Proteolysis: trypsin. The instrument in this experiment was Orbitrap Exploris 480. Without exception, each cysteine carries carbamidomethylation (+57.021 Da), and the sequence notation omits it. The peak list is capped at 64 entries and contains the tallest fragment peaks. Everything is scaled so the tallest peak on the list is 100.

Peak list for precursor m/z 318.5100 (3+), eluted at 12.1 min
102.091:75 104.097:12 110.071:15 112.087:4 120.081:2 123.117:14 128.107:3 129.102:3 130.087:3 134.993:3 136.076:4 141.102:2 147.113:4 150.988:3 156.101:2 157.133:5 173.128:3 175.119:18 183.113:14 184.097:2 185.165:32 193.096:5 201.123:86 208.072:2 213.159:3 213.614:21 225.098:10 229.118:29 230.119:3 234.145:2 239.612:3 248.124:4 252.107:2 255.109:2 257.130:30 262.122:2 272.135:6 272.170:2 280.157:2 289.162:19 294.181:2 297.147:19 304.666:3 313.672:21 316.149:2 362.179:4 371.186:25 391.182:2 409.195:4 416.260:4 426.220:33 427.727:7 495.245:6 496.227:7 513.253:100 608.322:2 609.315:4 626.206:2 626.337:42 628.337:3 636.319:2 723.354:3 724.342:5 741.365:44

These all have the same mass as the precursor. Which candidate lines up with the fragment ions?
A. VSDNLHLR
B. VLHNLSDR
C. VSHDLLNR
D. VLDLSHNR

Option D: VLDLSHNR. Count the b and y ions that match: 2 for A, 5 for B, 3 for C and 12 for D.

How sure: 0.99
Peak identities: 110.071 (immonium H) | 112.087 (immonium R-NH3) | 173.128 (int(LS-CO)) | 175.119 (y1) | 183.113 (int(LS-H2O)) | 185.165 (a2) | 201.123 (int(LS)) | 213.159 (b2) | 213.614 (y3 2+) | 225.098 (int(SH)) | 229.118 (int(LD)) | 248.124 (y4-H2O 2+) | 252.107 (int(HN)) | 257.130 (y4 2+) | 272.135 (y2-NH3) | 289.162 (y2) | 304.666 (y5-H2O 2+) | 313.672 (y5 2+) | 316.149 (int(DLS)) | 362.179 (y6-H2O 2+) | 371.186 (y6 2+) | 409.195 (y3-NH3) | 426.220 (y3) | 427.727 (y7 2+) | 495.245 (y4-H2O) | 496.227 (y4-NH3) | 513.253 (y4) | 608.322 (y5-H2O) | 609.315 (y5-NH3) | 626.337 (y5) | 723.354 (y6-H2O) | 724.342 (y6-NH3) | 741.365 (y6)